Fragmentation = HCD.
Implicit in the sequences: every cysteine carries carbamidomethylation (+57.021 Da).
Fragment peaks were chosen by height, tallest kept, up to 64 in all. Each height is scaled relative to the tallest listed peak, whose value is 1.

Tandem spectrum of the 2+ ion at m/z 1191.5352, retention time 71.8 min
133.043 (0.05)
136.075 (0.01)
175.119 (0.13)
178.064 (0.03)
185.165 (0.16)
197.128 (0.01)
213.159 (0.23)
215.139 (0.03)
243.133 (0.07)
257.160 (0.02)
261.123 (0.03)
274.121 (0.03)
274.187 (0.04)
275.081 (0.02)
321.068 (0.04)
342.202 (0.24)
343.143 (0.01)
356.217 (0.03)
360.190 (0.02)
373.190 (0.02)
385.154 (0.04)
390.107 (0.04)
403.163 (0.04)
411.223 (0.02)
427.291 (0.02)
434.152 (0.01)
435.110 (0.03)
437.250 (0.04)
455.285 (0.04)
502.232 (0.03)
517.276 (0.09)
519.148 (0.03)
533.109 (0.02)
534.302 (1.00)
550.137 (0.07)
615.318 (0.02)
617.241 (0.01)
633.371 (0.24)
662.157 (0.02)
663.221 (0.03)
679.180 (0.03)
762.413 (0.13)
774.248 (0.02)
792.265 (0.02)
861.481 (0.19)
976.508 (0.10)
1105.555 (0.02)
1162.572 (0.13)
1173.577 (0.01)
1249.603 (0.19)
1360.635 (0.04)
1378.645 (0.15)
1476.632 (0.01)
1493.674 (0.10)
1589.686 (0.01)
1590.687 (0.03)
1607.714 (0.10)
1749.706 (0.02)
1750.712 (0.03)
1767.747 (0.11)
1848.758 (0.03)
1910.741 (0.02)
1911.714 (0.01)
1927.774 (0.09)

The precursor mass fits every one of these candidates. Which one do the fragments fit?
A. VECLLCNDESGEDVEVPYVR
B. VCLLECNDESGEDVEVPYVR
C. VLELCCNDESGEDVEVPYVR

C.

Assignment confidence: 99%
Interpreted peaks: 133.04: imm. C(cam) | 136.08: imm. Y | 175.12: y1 | 185.17: a2 | 197.13: internal VP | 213.16: b2 | 215.14: internal LE-CO | 243.13: internal LE | 257.16: y2-NH3 | 261.12: internal PY | 274.12: internal LC | 274.19: y2 | 275.08: internal CN | 321.07: internal CC | 342.20: b3 | 356.22: internal LEL | 360.19: internal VPY | 385.15: internal ELC-H2O | 390.11: internal CND | 403.16: internal ELC | 427.29: a4 | 434.15: internal LCC | 435.11: internal CCN | 437.25: y3 | 455.29: b4 | 517.28: y4-NH3 | 519.15: internal CNDE | 534.30: y4 | 550.14: internal CCND | 615.32: b5 | 633.37: y5 | 762.41: y6 | 861.48: y7 | 976.51: y8 | 1105.56: y9 | 1162.57: y10 | 1249.60: y11 | 1360.64: y12-H2O | 1378.65: y12 | 1493.67: y13 | 1590.69: y14-NH3 | 1607.71: y14 | 1749.71: b15 | 1750.71: y15-NH3 | 1767.75: y15 | 1848.76: b16 | 1910.74: y16-NH3 | 1927.77: y16